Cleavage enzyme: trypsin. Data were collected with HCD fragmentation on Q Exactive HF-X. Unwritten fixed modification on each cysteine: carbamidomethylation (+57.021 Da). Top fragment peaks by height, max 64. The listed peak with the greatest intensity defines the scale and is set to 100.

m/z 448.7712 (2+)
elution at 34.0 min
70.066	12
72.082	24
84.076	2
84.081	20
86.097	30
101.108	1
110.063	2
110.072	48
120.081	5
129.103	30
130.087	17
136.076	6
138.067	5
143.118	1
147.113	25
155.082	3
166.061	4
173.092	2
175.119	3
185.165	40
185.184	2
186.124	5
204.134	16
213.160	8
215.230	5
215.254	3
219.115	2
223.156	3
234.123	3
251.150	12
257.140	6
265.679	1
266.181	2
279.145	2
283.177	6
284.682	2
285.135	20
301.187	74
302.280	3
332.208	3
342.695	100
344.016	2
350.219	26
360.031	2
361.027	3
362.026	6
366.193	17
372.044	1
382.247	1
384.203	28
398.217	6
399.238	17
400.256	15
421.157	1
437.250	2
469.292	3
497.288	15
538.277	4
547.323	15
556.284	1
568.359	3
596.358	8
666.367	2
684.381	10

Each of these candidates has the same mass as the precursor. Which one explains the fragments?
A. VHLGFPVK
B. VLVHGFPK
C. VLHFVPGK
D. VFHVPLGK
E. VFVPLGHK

The answer is C.

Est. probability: 99%
What each peak is: {"imm. P": 70.066, "imm. V": 72.082, "imm. K-17": 84.081, "imm. L/I": 86.097, "imm. K": 101.108, "imm. H": 110.072, "imm. F": 120.081, "y1-18": 129.103, "y1-17": 130.087, "y1": 147.113, "int(PG)": 155.082, "a2": 185.165, "y2-18": 186.124, "y2": 204.134, "b2": 213.160, "int(LH-28)": 223.156, "int(LH)": 251.150, "int(HF-28)": 257.140, "y3-18": 283.177, "int(HF)": 285.135, "y3": 301.187, "b3-18": 332.208, "y6(2+)": 342.695, "b3": 350.219, "y4-18": 382.247, "int(HFV)": 384.203, "int(LHF)": 398.217, "y7(2+)": 399.238, "y4": 400.256, "a4": 469.292, "b4": 497.288, "y5": 547.323, "a5": 568.359, "b5": 596.358, "y6": 684.381}